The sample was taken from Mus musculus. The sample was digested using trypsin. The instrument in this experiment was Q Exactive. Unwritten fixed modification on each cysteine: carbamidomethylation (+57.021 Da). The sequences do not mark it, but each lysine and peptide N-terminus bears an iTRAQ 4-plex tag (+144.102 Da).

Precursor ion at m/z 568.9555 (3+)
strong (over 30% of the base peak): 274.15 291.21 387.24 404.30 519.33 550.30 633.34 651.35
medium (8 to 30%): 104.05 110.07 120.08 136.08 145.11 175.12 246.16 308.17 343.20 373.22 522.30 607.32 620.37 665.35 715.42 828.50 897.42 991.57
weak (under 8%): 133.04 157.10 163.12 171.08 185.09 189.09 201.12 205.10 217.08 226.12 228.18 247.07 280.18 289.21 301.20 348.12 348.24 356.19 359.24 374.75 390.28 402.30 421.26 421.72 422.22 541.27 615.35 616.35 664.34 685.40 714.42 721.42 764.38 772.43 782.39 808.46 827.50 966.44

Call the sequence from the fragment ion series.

Precursor m/z = 568.9555, charge = 3+, neutral mass = 1703.845 Da.

y series, read from the C-terminus, beginning at water plus a proton (19.018):
y1 291.21: +272.19 = K(+144.10)
y2 404.30: +113.09 = L/I
y3 519.33: +115.03 = D
y4 620.37: +101.04 = T
y5 721.42: +101.05 = T
y6 808.46: +87.04 = S
How far from the last y ion to MH+? 896.39 = unidentified residues

Reading from the N-terminal end, the b series starts at a proton (1.007):
b1 274.15: +273.14 = E with the terminal +144.10
b2 387.24: +113.09 = L/I
b3 550.30: +163.06 = Y
b4 651.35: +101.05 = T
b5 782.39: +131.04 = M
b6 897.42: +115.03 = D

Record: peptide EIYTMDSTTDIK, matched; mass 1703.853 Da, calculated. The mass differences alone cannot distinguish L from I.

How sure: 99%
Peak assignments:
- 404.30: y2
- 291.21: y1
- 633.34: b4-H2O
- 550.30: b3
- 387.24: b2
- 519.33: y3
- 274.15: b1
- 651.35: b4
- 620.37: y4
- 145.11: whole tag
- 897.42: b6
- 136.08: imm(Y)
- 104.05: imm(M)
- 522.30: a3
- 246.16: a1
- 764.38: b5-H2O
- 171.08: internal ST-H2O
- 247.07: internal MD
- 359.24: a2
- 721.42: y5
- 966.44: b7-H2O
- 217.08: internal TD
- 782.39: b5
- 808.46: y6
- 189.09: internal ST
- 348.12: internal TMD